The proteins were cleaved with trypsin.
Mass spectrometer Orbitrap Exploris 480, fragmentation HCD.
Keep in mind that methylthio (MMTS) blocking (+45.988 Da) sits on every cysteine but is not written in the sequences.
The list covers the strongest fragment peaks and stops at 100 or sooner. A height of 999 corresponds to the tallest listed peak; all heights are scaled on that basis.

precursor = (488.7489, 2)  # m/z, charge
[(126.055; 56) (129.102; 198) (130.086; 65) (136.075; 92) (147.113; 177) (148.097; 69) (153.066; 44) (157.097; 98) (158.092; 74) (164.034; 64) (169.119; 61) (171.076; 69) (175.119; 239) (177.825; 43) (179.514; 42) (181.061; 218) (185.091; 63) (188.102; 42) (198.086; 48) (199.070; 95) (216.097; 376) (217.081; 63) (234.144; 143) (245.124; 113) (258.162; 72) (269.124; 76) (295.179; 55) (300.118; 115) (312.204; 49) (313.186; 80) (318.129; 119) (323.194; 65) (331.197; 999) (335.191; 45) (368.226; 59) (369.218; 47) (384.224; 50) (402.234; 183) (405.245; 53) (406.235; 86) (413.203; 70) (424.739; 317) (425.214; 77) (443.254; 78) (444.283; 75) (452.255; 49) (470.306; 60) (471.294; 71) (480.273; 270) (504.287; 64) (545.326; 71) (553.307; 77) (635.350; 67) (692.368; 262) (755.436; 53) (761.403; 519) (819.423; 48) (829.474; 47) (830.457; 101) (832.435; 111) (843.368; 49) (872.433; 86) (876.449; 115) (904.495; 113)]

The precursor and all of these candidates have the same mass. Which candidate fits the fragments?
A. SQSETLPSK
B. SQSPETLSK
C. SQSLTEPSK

A. Matching the b and y ions to the spectrum gives 7 for A, 4 for B and 5 for C.

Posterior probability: 0.99
Ion assignments: 129.102 = y_1-H2O, 130.086 = y_1-NH3, 147.113 = y_1, 188.102 = a_2, 198.086 = b_2-H2O, 199.070 = b_2-NH3, 216.097 = b_2, 234.144 = y_2, 300.118 = int. SET-H2O, 313.186 = y_3-H2O, 318.129 = int. SET, 331.197 = y_3, 444.283 = y_4, 545.326 = y_5, 761.403 = y_7, 872.433 = y_8-NH3